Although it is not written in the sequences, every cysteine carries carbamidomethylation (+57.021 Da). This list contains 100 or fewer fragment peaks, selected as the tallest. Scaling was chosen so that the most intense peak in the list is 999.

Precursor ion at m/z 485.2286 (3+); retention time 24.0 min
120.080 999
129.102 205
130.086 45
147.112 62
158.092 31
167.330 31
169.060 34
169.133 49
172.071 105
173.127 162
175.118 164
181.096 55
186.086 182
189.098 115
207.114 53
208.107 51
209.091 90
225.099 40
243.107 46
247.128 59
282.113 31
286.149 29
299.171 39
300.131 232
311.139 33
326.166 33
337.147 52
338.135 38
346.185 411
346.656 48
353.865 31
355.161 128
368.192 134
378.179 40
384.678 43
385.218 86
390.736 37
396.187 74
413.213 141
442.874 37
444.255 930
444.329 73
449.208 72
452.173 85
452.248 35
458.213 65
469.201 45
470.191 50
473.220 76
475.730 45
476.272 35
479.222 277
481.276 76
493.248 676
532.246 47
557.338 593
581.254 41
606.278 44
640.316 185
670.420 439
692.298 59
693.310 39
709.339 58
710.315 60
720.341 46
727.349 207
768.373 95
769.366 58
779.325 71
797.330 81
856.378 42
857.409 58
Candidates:
#1 QPEDKESFFGNR | almost certain
Calculated mass: 1452.6634 Da
Precursor error: +0.4 ppm
Intensity explained: 44%
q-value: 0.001
Source protein: PH domain-containing protein (pkhm-2, A0A8S4QCL7)
Residues: 664-675
Neutral mass: 1452.664 Da
Residues whose order the peaks leave open: Q1-E3, G10-N11
Peak assignments: 175.118 (y_1), 346.185 (y_3), 493.248 (y_4), 247.128 (y_4(2+)), 640.316 (y_5), 727.349 (y_6), 856.378 (y_7), 355.161 (b_3), 470.191 (b_4), 158.092 (y_1-NH3), 709.339 (y_6-H2O), 710.315 (y_6-NH3), 606.278 (y_10-NH3(2+)), 208.107 (b_2-H2O), 209.091 (b_2-NH3), 337.147 (b_3-H2O), 338.135 (b_3-NH3), 452.173 (b_4-H2O), 581.254 (b_5-NH3), 797.330 (b_7-NH3), 479.222 (parent-H2O(3+)), 172.071 (internal GN), 120.080 (immonium F)

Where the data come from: The material is from Caenorhabditis elegans. Sample details: material: embryos; treatment: heat stress (26 °C); extract: GFP-Trap immunoprecipitation. The enzyme used for digestion was trypsin. Fragmentation: HCD; instrument: Orbitrap Exploris 480.